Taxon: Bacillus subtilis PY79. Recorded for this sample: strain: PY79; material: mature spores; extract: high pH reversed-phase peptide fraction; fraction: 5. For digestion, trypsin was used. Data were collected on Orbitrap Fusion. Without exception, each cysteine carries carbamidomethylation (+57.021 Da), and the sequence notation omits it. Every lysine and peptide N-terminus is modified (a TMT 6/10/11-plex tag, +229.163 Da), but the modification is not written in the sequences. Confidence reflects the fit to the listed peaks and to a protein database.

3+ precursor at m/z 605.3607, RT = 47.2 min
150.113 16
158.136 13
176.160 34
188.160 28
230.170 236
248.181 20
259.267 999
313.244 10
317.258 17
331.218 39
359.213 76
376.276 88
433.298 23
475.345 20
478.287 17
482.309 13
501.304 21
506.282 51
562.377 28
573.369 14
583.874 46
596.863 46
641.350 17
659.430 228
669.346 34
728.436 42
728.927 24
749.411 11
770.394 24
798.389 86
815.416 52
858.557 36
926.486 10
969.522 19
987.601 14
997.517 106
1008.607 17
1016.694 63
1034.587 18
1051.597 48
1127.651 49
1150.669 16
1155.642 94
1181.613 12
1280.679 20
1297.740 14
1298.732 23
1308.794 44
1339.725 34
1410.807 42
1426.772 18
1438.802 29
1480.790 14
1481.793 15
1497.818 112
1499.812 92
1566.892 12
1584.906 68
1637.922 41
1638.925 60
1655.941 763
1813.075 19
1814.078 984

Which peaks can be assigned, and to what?
376.28  y1+
475.35  y2+
562.38  y3+
659.43  y4+
1016.69  y5+
573.37  y6++
1308.79  y7+
728.44  y8++
359.21  b1+
506.28  b2+
669.35  b3+
798.39  b4+
1155.64  b5+
1339.73  b7+
1438.80  b8+
331.22  a1+
478.29  a2+
641.35  a3+
770.39  a4+
1127.65  a5+
1410.81  a8+
1814.08  prec+
230.17  whole tag

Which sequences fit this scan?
{"EFYEKPSVK": "99%"}

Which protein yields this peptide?
Small ribosomal subunit protein bS21 (rpsU, P21478), residues 36 to 44.

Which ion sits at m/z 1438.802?
m/z 1438.802 is labelled b8+, which refers to the first 8 residues (EFYEKPSV), charge 1+.